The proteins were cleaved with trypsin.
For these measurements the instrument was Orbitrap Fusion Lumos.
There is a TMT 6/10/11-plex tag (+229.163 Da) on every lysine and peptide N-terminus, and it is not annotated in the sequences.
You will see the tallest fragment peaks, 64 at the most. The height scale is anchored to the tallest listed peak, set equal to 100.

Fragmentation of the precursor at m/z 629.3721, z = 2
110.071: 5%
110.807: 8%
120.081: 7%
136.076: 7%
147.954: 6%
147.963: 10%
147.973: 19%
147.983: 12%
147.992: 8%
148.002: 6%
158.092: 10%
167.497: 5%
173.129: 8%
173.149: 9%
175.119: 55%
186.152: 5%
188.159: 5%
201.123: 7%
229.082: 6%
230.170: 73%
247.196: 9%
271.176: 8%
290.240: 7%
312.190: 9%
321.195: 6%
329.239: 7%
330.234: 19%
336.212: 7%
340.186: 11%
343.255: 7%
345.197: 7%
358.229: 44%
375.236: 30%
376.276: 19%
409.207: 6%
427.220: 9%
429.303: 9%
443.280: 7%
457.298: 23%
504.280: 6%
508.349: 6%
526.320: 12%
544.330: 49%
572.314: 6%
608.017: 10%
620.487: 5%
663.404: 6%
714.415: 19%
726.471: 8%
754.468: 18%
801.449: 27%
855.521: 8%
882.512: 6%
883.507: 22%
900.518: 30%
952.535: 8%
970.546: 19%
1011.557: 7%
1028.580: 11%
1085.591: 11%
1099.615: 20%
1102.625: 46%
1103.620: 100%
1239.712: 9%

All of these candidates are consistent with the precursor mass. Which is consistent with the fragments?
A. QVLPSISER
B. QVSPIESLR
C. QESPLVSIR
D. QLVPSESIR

Candidate B, QVSPIESLR.

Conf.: 99%
Labelled peaks:
158.092 → y1-NH3
173.129 → int. SL-CO
175.119 → y1
201.123 → int. SL
230.170 → cleaved tag
271.176 → y2-NH3
330.234 → a1
340.186 → int. PIE
358.229 → b1
375.236 → y3
427.220 → int. SPIE
429.303 → a2
457.298 → b2
504.280 → y4
526.320 → b3-H2O
544.330 → b3
714.415 → y6
726.471 → a5
754.468 → b5
801.449 → y7
855.521 → a6
882.512 → y8-H2O
883.507 → b6
900.518 → y8
952.535 → b7-H2O
970.546 → b7